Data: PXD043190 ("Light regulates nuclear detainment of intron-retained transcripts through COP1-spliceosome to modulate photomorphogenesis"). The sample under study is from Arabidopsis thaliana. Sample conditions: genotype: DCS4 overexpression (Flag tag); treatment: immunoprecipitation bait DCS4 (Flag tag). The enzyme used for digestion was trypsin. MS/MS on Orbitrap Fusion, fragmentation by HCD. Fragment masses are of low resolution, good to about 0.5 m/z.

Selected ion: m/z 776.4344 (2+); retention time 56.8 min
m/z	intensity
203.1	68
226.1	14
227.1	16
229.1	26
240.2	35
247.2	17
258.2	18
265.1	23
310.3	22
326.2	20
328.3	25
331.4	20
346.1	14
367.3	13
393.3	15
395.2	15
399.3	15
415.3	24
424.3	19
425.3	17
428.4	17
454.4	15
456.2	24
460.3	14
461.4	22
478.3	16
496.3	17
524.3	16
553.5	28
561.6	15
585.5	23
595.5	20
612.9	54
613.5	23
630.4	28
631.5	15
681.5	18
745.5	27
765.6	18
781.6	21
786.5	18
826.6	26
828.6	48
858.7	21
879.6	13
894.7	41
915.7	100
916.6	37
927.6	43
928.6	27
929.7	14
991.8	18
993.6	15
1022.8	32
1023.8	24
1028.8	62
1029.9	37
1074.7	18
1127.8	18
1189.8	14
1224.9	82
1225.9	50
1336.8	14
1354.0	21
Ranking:
1. VVEPVIGLDGIEKPS: almost certain, 99%
Modifications: none | Formula: C70H118N16O23 | Precursor error: -0.9 ppm | Matched intensity: 45% | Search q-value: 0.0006 | Peptide ends: one end was not made by the enzyme | Residues the ladder does not order: G10-I11, P14-S15
Assignments: 203.1 is y2, 310.3 is b3-H2O, 328.3 is b3, 331.4 is y3, 460.3 is y4, 496.3 is a5, 524.3 is b5, 612.9 is y12++, 630.4 is y6, 745.5 is y7, 858.7 is y8, 915.7 is y9, 916.6 is y9 13C, 1028.8 is y10, 1029.9 is y10 13C, 1074.7 is b11-H2O, 1127.8 is y11, 1224.9 is y12, 1225.9 is y12 13C, 1336.8 is y13-NH3, 1354.0 is y13